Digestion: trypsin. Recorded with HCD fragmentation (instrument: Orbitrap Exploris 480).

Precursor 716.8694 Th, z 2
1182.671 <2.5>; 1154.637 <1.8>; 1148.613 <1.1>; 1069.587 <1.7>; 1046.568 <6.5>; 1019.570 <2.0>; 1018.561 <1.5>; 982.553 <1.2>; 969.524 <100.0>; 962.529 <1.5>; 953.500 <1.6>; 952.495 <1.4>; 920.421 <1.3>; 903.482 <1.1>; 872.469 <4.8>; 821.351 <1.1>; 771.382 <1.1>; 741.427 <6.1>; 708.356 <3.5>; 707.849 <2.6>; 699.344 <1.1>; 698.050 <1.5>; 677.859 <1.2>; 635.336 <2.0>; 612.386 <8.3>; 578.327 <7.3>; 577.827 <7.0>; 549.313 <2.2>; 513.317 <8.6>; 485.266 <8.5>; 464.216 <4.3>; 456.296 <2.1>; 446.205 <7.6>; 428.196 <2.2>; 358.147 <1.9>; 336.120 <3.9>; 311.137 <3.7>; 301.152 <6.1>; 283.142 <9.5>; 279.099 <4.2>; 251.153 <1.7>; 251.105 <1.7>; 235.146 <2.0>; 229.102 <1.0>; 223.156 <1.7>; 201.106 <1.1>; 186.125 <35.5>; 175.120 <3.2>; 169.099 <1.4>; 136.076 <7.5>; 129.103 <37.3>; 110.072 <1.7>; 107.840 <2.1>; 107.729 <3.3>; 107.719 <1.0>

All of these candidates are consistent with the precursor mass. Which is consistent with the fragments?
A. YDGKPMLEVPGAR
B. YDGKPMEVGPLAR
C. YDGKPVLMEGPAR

(B)

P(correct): 99%
Explained peaks: y1 at 175.120; y4 at 456.296; y5 at 513.317; y6 at 612.386; y7 at 741.427; y8 at 872.469; y9 at 969.524; y9²⁺ at 485.266; y10²⁺ at 549.313; y11 at 1154.637; y11²⁺ at 577.827; y12²⁺ at 635.336; b2 at 279.099; b3 at 336.120; b4 at 464.216; b7 at 821.351; b8 at 920.421; y9-NH3 at 952.495; b4-H2O at 446.205; a2 at 251.105; precursor-NH3²⁺ at 708.356; internal-GK at 186.125; internal-PM-CO at 201.106; internal-PM at 229.102; internal-DGK at 301.152; internal-PME at 358.147; imm. Y at 136.076; y11²⁺ iso1 at 578.327